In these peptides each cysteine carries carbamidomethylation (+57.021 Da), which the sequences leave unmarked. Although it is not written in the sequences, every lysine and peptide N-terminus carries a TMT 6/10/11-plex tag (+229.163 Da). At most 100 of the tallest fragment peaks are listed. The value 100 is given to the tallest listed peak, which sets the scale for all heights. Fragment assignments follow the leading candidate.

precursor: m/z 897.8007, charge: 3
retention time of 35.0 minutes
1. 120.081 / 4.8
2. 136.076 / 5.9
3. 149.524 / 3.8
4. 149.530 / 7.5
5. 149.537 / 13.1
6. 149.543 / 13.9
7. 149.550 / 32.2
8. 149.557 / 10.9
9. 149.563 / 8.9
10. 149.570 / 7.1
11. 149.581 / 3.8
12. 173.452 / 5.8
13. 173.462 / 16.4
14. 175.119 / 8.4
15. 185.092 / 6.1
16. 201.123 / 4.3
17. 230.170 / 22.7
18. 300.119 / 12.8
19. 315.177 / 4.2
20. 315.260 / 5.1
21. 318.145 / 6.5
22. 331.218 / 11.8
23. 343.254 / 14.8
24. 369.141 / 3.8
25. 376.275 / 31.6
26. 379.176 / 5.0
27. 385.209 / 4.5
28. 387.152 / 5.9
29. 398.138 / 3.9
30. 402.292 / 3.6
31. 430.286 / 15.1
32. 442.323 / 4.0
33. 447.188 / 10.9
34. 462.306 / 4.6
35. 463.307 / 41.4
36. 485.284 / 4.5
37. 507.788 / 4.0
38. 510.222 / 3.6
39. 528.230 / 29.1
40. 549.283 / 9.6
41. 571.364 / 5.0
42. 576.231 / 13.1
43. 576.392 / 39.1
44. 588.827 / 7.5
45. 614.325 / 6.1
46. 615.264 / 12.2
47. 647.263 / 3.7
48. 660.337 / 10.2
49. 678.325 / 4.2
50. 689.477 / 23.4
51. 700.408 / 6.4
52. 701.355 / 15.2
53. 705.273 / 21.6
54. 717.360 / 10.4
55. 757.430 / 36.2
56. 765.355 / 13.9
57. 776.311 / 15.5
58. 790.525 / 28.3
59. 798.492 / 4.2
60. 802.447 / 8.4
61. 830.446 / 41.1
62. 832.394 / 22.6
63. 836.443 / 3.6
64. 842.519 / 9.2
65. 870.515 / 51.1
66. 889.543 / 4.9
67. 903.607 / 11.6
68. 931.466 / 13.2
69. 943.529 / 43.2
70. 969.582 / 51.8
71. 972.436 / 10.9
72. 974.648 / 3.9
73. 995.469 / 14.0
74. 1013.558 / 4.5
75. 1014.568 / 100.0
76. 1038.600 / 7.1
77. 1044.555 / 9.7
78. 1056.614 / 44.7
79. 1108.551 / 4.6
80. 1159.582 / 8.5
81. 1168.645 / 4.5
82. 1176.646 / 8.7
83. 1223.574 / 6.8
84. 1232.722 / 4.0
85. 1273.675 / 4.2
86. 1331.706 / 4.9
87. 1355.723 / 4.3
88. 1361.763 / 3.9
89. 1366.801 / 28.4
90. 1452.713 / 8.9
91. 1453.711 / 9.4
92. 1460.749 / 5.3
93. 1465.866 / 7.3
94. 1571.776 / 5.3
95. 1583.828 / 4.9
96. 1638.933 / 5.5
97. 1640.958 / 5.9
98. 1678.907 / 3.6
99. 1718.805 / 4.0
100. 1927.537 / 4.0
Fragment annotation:
ion	m/z
y1 +R	175.119
y3 +GM(+15.99)	379.176
y5 +GL	549.283
y6 +E	678.325
y7 +S	765.355
y9 +VM	995.469
y10 +L	1108.551
y11 +D	1223.574
b1 +L	343.254
b2 +V	442.323
b3 +E	571.364
b4 +E	700.408
b5 +G	757.430
b6 +I	870.515
b7 +V	969.582
b8 +S	1056.614
b11 +PSD	1355.723
b13 +LD	1583.828
y3-CH4SO	315.177
y5-CH4SO	485.284
y6-CH4SO	614.325
y7-CH4SO	701.355
y8-CH4SO	832.394
y9-CH4SO	931.466
y10-CH4SO	1044.555
y11-CH4SO	1159.582
y15-CH4SO	1571.776
b8-H2O	1038.600
b14-H2O	1678.907
a1	315.260
a6	842.519
int. PSD	300.119
int. SPSD	387.152
int. VMSE	447.188
int. PSDLD	528.230
cleaved tag	230.170
Interpretation: LVEEGIVSPSDLDLVMSEGLGM(+15.99)R
Probability: 99%
Mods: oxidation on M22; Monoisotopic mass: 2690.3710 Da; Precursor error: +3.5 ppm; Backbone bonds with an ion: 17 of 22; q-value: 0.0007; Source protein: Lambda-crystallin homolog (CRYL1, Q9Y2S2); Order not shown by the fragments: P9-D11, V15-M16, G19-L20, G21-M22
Likely also present: EVSDGIIAPGYEEEALTILSK, charge 3, m/z 898.16; its peaks: y1 376.275, y2 463.307, y3 576.392, b4 660.337, y4 689.477, b5 717.360, y5 790.525, b6 830.446, y6 903.607, b7 943.529, y7 974.648, b8 1014.568, b10 1168.645, b11 1331.706, b12 1460.749

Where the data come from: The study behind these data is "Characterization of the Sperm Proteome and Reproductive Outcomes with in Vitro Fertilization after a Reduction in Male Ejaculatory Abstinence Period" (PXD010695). The material is from Homo sapiens. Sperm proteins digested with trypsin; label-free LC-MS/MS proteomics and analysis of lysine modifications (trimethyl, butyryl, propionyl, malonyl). Conditions of this sample: material: sperm from semen; clinical group: normal. Peptides were produced with trypsin as the protease. Spectra were acquired by HCD fragmentation; the instrument was Orbitrap Fusion.